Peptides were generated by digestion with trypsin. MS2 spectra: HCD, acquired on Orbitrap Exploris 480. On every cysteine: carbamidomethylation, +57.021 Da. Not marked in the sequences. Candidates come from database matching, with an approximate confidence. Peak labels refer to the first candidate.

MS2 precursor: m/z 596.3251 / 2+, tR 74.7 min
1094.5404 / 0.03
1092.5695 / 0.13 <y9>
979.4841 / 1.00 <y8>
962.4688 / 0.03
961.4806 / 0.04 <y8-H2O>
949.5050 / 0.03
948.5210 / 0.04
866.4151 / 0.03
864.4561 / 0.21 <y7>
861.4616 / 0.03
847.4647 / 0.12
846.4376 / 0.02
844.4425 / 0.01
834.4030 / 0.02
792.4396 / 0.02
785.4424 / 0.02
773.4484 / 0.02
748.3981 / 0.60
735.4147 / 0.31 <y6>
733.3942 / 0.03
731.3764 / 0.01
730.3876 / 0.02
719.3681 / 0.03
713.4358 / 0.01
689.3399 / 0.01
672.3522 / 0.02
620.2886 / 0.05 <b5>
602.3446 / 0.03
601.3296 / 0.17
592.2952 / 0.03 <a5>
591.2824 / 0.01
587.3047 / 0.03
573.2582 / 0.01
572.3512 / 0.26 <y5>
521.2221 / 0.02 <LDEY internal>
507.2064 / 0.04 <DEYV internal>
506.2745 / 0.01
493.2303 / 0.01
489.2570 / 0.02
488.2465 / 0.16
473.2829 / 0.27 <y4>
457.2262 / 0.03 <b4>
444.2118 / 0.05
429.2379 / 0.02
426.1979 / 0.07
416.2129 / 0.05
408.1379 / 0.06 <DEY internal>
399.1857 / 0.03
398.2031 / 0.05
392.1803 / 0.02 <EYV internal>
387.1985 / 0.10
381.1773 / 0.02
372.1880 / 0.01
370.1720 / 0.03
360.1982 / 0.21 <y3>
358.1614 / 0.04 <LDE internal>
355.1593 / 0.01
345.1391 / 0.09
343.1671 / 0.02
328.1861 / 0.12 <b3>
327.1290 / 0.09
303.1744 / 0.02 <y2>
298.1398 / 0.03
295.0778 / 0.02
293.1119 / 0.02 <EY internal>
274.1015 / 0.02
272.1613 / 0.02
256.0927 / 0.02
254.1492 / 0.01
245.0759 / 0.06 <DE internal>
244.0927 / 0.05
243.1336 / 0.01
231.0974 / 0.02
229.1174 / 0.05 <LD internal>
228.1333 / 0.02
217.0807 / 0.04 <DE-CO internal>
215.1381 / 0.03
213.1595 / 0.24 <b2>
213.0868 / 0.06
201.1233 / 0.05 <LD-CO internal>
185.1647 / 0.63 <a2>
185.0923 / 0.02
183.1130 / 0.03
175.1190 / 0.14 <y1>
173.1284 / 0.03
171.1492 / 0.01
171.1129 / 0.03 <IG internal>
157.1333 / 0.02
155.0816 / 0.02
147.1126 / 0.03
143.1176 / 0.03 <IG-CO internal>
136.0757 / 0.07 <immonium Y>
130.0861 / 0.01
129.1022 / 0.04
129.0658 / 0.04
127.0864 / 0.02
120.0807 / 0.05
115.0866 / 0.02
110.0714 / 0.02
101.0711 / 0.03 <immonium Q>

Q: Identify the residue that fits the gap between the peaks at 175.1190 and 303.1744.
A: The interval measures 128.0554 and matches glutamine (Q), residue mass 128.0586.

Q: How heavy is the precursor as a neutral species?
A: Evaluating 2 × (m/z − 1.00728) gives 1190.636 Da.

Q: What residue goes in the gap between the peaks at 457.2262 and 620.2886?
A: Spacing 163.0624 -> tyrosine (Y), residue mass 163.0633.

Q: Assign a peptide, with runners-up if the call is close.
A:
* VLDEYVIGQR (confident)
Likely interfering peptide: AGDTVFLTPDR (2+, m/z 596.30): 129.0658 (b2); 244.0927 (b3); 345.1391 (b4); 387.1985 (y3); 444.2118 (b5); 488.2465 (y4); 601.3296 (y5); 748.3981 (y6); 847.4647 (y7)